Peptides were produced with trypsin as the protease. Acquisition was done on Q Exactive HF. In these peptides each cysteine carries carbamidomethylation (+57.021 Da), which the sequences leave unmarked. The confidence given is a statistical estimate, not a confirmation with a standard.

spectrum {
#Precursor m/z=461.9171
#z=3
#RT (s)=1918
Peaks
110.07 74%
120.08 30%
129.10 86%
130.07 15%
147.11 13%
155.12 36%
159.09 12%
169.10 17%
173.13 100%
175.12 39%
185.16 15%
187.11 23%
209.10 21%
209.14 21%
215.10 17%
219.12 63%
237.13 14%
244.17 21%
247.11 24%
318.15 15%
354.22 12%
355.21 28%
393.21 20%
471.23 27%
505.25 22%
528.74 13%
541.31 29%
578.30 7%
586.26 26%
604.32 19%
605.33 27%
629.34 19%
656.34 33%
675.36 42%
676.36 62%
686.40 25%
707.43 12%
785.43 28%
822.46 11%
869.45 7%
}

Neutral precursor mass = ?
That works out to 1382.729 Da: (m/z − 1.00728) × 3.

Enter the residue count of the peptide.
Length: 12 residues.

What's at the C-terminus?
Lysine, written K.

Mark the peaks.
110.07 imm(H) | 129.10 y1-H2O | 147.11 y1 | 159.09 imm(W) | 173.13 a2 | 355.21 y3 | 541.31 y5 | 629.34 b5 | 656.34 y6 | 869.45 y8

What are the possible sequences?
SIKWNVDSVHAK
Probability correct: 0.99

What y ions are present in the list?
y1, y3, y5, y6 and y8.

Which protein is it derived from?
Alpha-parvin (PARVA, Q9NVD7), residues 174 to 185.